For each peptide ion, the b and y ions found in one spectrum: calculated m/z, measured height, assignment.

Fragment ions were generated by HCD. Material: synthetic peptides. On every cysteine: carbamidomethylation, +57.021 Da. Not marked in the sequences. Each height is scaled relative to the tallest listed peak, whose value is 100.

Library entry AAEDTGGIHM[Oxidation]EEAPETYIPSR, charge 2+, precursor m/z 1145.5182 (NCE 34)
[143.0815, 4] "b2"
[175.1190, 14] "y1"
[262.1510, 4] "y2"
[272.1241, 2] "b3"
[359.2037, 100] "y3"
[472.2878, 16] "y4"
[488.1987, 2] "b5"
[602.2416, 19] "b7"
[635.3511, 12] "y5"
[715.3257, 11] "b8"
[736.3988, 27] "y6"
[788.3590, 23] "y13++"
[852.3846, 40] "b9"
[901.9225, 4] "y16++"
[952.4464, 4] "y17++"
[962.4942, 89] "y8"
[999.4200, 7] "b10"
[1033.5312, 51] "y9"
[1128.4626, 4] "b11"
[1162.5739, 29] "y10"
[1291.6165, 46] "y11"
[1328.5424, 11] "b13"
[1438.6519, 11] "y12"
[1575.7108, 13] "y13"

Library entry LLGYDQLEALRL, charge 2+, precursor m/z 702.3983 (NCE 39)
[132.1019, 2] "y1"
[227.1754, 76] "b2"
[284.1969, 45] "b3"
[288.2030, 32] "y2"
[401.2871, 16] "y3"
[472.3242, 55] "y4"
[601.3668, 56] "y5"
[714.4509, 37] "y6"
[842.5094, 49] "y7"
[957.5364, 45] "y8"
[1120.5997, 13] "y9"
[1177.6212, 100] "y10"
[1290.7052, 10] "y11"

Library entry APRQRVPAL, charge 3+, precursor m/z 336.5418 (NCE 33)
[132.1019, 27] "y1"
[169.0972, 4] "b2"
[305.1826, 100] "b5++"
[325.1983, 4] "b3"
[354.7168, 20] "b6++"
[403.2432, 23] "b7++"
[438.7617, 18] "b8++"
[453.2568, 2] "b4"
[468.7905, 5] "y8++"
[609.3580, 2] "b5"
[805.4791, 5] "b7"

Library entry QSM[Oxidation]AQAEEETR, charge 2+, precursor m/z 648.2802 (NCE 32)
[175.1190, 9] "y1"
[216.0979, 11] "b2"
[276.1666, 31] "y2"
[363.1333, 7] "b3"
[405.2092, 12] "y3"
[434.1704, 13] "b4"
[534.2518, 29] "y4"
[663.2944, 35] "y5"
[734.3315, 100] "y6"
[862.3901, 45] "y7"
[933.4272, 60] "y8"
[1080.4626, 14] "y9"
[1167.4946, 5] "y10"

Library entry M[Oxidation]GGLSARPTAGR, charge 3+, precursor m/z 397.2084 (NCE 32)
[175.1190, 10] "y1"
[205.0641, 8] "b2"
[232.1404, 2] "y2"
[251.1426, 6] "y5++"
[262.0856, 3] "b3"
[303.1775, 5] "y3"
[329.1932, 4] "y6++"
[364.7117, 36] "y7++"
[404.2252, 5] "y4"
[408.2278, 100] "y8++"
[464.7698, 25] "y9++"
[493.2805, 39] "y10++"
[501.2780, 52] "y5"
[521.7913, 72] "y11++"

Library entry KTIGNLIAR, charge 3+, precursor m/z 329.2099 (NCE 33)
[175.1190, 54] "y1"
[230.1499, 2] "b2"
[246.1561, 100] "y2"
[343.2340, 6] "b3"
[359.2401, 46] "y3"
[400.2554, 5] "b4"
[472.3242, 6] "y4"
[514.2984, 9] "b5"
[627.3824, 5] "b6"

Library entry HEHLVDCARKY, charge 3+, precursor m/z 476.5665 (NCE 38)
[182.0812, 17] "y1"
[202.5875, 13] "b3++"
[259.1295, 12] "b4++"
[267.1088, 64] "b2"
[310.1761, 10] "y2"
[349.1761, 9] "y5++"
[366.1772, 6] "b6++"
[404.1677, 72] "b3"
[466.2773, 6] "y3"
[517.2518, 38] "b4"
[537.3143, 19] "y4"
[581.2953, 7] "y9++"
[697.3450, 58] "y5"
[731.3471, 9] "b6"
[812.3719, 100] "y6"
[911.4404, 42] "y7"
[1024.5244, 13] "y8"

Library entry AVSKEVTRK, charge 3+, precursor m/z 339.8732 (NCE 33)
[147.1128, 9] "y1"
[171.1128, 10] "b2"
[252.1686, 1] "y4++"
[258.1448, 3] "b3"
[303.2139, 3] "y2"
[307.6790, 2] "b6++"
[316.6899, 2] "y5++"
[380.7374, 13] "y6++"
[386.2398, 2] "b4"
[404.2616, 20] "y3"
[424.2534, 17] "y7++"
[473.7876, 2] "y8++"
[503.3300, 39] "y4"
[614.3508, 14] "b6"
[632.3726, 100] "y5"
[760.4676, 6] "y6"
[847.4996, 9] "y7"

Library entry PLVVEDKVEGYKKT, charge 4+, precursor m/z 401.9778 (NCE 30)
[120.0655, 31] "y1"
[211.1441, 35] "b2"
[248.1605, 42] "y2"
[270.1630, 4] "y4++"
[298.6738, 14] "y5++"
[310.2125, 19] "b3"
[318.1869, 2] "y8+++"
[356.5292, 21] "y9+++"
[363.1951, 4] "y6++"
[376.2554, 17] "y3"
[409.2809, 7] "b4"
[412.7292, 16] "y7++"
[432.5662, 12] "y11+++"
[465.5891, 7] "y12+++"
[476.7767, 20] "y8++"
[503.2837, 5] "y13+++"
[534.2902, 29] "y9++"
[538.3235, 3] "b5"
[596.3402, 28] "y5"
[598.8115, 57] "y10++"
[648.3457, 100] "y11++"
[653.3505, 3] "b6"
[697.8799, 27] "y12++"
[725.3828, 29] "y6"
[824.4512, 17] "y7"
[952.5462, 4] "y8"
[1067.5731, 6] "y9"
[1196.6157, 4] "y10"

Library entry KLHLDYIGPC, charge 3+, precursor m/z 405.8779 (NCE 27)
[179.0485, 100] "y1"
[276.1013, 59] "y2"
[304.1818, 6] "b5++"
[333.1227, 14] "y3"
[379.2452, 4] "b3"
[385.7134, 18] "b6++"
[442.2554, 14] "b7++"
[470.7662, 61] "b8++"
[492.3293, 2] "b4"
[519.2925, 4] "b9++"
[607.3562, 8] "b5"
[770.4196, 22] "b6"
[883.5036, 3] "b7"
[940.5251, 20] "b8"

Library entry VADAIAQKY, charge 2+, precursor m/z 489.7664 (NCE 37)
[171.1128, 73] "b2"
[182.0812, 77] "y1"
[286.1397, 88] "b3"
[310.1761, 100] "y2"
[357.1768, 24] "b4"
[438.2347, 16] "y3"
[470.2609, 5] "b5"
[509.2718, 41] "y4"
[622.3559, 13] "y5"
[693.3930, 11] "y6"
[808.4199, 21] "y7"